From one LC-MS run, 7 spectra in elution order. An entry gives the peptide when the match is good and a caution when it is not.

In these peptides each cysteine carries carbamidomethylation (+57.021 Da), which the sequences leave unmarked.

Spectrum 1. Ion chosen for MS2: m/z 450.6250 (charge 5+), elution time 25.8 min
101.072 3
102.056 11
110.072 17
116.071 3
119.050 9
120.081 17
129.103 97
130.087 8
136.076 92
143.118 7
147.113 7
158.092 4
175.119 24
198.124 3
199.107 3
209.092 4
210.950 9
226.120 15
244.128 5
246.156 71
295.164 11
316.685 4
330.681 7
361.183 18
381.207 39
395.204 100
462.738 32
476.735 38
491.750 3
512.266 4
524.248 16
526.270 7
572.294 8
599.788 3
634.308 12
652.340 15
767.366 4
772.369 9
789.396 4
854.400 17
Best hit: RRFEAEYVTDKSDKYDAR [99%]
Chemical formula: C97H149N29O33
From protein: Motile sperm domain-containing protein 2 (MOSPD2, Q8NHP6)
Order not fixed by the main ion series: R1-E4, T9-D10
Explained peaks:
  102.056 immonium E
  120.081 immonium F
  136.076 immonium Y
  158.092 y1-NH3
  175.119 y1
  244.128 internal-DK
  246.156 y2
  295.164 b4^2
  330.681 b5^2
  361.183 y3
  395.204 b6^2
  476.735 b7^2
  491.750 y8^2
  524.248 y4
  526.270 b8^2
  572.294 b4-NH3
  599.788 y10^2
  634.308 b10^2
  652.340 y5
  767.366 y6
  772.369 b6-NH3
  789.396 b6
  854.400 y7

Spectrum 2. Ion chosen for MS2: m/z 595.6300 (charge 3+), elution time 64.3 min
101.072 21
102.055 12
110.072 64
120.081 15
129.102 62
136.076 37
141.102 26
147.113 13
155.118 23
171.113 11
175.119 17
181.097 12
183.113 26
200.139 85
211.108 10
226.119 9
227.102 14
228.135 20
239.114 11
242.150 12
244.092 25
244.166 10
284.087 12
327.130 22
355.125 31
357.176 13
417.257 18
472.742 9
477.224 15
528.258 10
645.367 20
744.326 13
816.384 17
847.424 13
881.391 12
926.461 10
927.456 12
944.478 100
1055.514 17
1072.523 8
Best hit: NLEN(deam)GALQPSDLDRNK [95%]
Chemical formula: C73H121N23O29
From protein: Serine/threonine-protein kinase 24 (STK24, Q9Y6E0)
Order not fixed by the main ion series: N1-L2, N4-Q8, S10-D11, L12-D13, R14-N15
Explained peaks:
  101.072 immonium Q
  102.055 immonium E
  129.102 y1-H2O
  147.113 y1
  200.139 a2
  211.108 b2-NH3
  226.119 internal-QP
  228.135 b2
  242.150 internal-LQ
  244.092 internal-N(deam)GA
  357.176 b3
  417.257 y3
  472.742 y8^2
  528.258 y9-NH3^2
  645.367 y5
  847.424 y7
  926.461 y8-H2O
  927.456 y8-NH3
  944.478 y8
  1055.514 y9-NH3

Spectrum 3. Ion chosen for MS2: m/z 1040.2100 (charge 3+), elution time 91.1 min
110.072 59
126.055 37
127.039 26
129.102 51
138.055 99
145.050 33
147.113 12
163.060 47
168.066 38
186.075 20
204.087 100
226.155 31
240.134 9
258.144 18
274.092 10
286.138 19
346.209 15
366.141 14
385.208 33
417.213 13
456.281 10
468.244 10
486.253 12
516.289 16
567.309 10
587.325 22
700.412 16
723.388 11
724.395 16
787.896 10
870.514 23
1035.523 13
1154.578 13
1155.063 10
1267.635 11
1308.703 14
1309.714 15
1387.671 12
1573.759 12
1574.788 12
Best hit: VGLDVTPKPTSNVHVSVAGSHSQAANFAAQK with an M+1 precursor [90%]
Chemical formula: C135H217N41O44
From protein: Perforin-1 (PRF1, P14222)
Order not fixed by the main ion series: V1-D4, V5-K8, P9-V13, S16-V17, A18-H21, S22-A28, A29-Q30
Explained peaks:
  110.072 immonium H
  129.102 a2
  147.113 y1
  258.144 y2-NH3
  286.138 internal-GLD
  346.209 y3
  385.208 b4
  567.309 b6-H2O
  723.388 b14^2
  1035.523 y10
  1154.578 y23^2
  1308.703 b13
  1309.714 b13 13C
  1387.671 y14
  1573.759 y16

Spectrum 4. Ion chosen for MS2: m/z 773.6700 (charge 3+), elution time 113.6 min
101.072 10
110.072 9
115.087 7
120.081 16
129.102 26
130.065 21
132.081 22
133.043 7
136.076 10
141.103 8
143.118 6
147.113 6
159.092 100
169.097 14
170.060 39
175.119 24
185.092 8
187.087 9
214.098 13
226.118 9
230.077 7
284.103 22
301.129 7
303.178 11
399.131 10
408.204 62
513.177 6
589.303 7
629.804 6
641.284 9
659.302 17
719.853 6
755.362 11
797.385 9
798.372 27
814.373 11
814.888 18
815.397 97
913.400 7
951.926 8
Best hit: WNDNCPSWNTIDPEERER with an M+1 precursor [90%]
Chemical formula: C97H140N30O35S
From protein: Calpain-2 catalytic subunit (CAPN2, P17655)
Order not fixed by the main ion series: W1-N2, N4-C5, P6-W8, N9-D12, P13-E14, E15-E17
Explained peaks:
  133.043 immonium C(cam)
  159.092 immonium W
  175.119 y1
  185.092 internal-PS
  230.077 internal-ND
  284.103 b2-NH3
  301.129 b2
  399.131 b3-NH3
  408.204 y6^2
  513.177 b4-NH3
  589.303 y4
  629.804 y10^2
  797.385 y6-H2O
  798.372 y6-NH3
  814.888 y13^2
  815.397 y6
  913.400 y7-NH3
  951.926 y15^2

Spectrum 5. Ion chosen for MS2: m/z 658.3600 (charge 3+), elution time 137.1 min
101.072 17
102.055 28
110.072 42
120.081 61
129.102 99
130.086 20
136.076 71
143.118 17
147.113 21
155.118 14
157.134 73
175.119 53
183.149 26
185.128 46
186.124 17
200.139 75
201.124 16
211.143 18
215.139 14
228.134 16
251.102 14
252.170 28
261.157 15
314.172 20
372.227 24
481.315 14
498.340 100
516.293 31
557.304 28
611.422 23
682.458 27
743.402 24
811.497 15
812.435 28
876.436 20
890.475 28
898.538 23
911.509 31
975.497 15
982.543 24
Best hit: GKVLAQ(deam)QGEYSEAIPILR [35%]; else GKVLAQQ(deam)GEYSEAIPILR [35%]; else GKVLAQQGEYSEAIPILR with an M+1 precursor [15%]
From protein: Peptidyl-prolyl cis-trans isomerase FKBP8 (FKBP8, Q14318)
Explained peaks, assuming the first:
  101.072 immonium Q
  102.055 immonium E
  136.076 immonium Y
  175.119 y1
  186.124 b2
  314.172 internal-LAQ(deam)
  481.315 y4-NH3
  498.340 y4
  611.422 y5
  682.458 y6
  811.497 y7
  898.538 y8

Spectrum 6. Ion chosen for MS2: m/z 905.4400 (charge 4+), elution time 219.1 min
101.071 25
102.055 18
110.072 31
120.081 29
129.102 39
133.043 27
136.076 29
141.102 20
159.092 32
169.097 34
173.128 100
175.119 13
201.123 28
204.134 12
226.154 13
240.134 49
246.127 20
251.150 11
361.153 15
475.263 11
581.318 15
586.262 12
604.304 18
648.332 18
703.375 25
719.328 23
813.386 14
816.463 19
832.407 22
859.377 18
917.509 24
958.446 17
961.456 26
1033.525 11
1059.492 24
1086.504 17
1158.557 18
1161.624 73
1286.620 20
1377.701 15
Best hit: TVCIYGHLDVQPAALEDGWDSEPFTLVERDGK with an M+1 precursor [90%]
Chemical formula: C160H241N41O53S
From protein: Cytosolic non-specific dipeptidase (CNDP2, Q96KP4)
Order not fixed by the main ion series: T1-V2, I4-D9, P12-D20, S21-E22, P23-F24, R29-D30, G31-K32
Explained peaks:
  101.071 immonium Q
  102.055 immonium E
  110.072 immonium H
  120.081 immonium F
  129.102 y1-H2O
  133.043 immonium C(cam)
  136.076 immonium Y
  141.102 internal-PA-CO
  159.092 y4^3
  169.097 internal-PA
  173.128 a2
  201.123 b2
  204.134 y2
  240.134 internal-PAA
  251.150 internal-HL
  361.153 b3
  475.263 y4
  581.318 y10^2
  604.304 y5
  703.375 y6
  816.463 y7
  917.509 y8
  961.456 b18-H2O^2
  1059.492 b9
  1158.557 b10
  1161.624 y10
  1286.620 b11
  1377.701 y12

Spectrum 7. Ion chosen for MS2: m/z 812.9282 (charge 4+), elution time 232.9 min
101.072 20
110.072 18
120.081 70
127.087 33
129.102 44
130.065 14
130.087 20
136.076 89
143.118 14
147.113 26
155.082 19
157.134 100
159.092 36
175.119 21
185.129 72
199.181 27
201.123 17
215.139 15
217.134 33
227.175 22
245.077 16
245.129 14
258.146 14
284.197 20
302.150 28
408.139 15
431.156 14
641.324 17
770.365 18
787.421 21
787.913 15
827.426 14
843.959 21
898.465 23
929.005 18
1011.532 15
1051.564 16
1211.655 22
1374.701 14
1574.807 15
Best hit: AIVWDEYLTGPFGLIAQYSLLKEHEVEK [90%]
Chemical formula: C153H230N34O44
From protein: Vacuolar protein sorting-associated protein 33A (VPS33A, Q96AX1)
Order not fixed by the main ion series: A1-I2, W4-F12, G13-L14, A16-Q17, S19-L20, H24-E27
Explained peaks:
  101.072 immonium Q
  110.072 immonium H
  120.081 immonium F
  127.087 internal-GP-CO
  129.102 y1-H2O
  130.087 y1-NH3
  136.076 immonium Y
  147.113 y1
  155.082 internal-GP
  157.134 a2
  159.092 immonium W
  185.129 b2
  199.181 internal-LI-CO
  201.123 internal-SL
  215.139 internal-LT
  217.134 internal-PF-CO
  227.175 internal-LI
  245.077 internal-DE
  245.129 internal-PF
  258.146 y2-H2O
  284.197 b3
  302.150 internal-GPF
  408.139 internal-DEY
  431.156 internal-WDE
  641.324 y5
  770.365 y6
  787.421 y13^2
  843.959 y14^2
  898.465 y7
  929.005 y16^2
  1011.532 y8
  1211.655 y10
  1374.701 y11

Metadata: Source species: Homo sapiens. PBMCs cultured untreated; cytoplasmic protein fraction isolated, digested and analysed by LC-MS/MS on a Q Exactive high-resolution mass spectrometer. Recorded for this sample: material: peripheral blood mononuclear cells; treatment: untreated control; extract: cytoplasmic proteins; method: LC-MS/MS, Q Exactive. The proteins underwent trypsin digestion. Ions fragmented via HCD.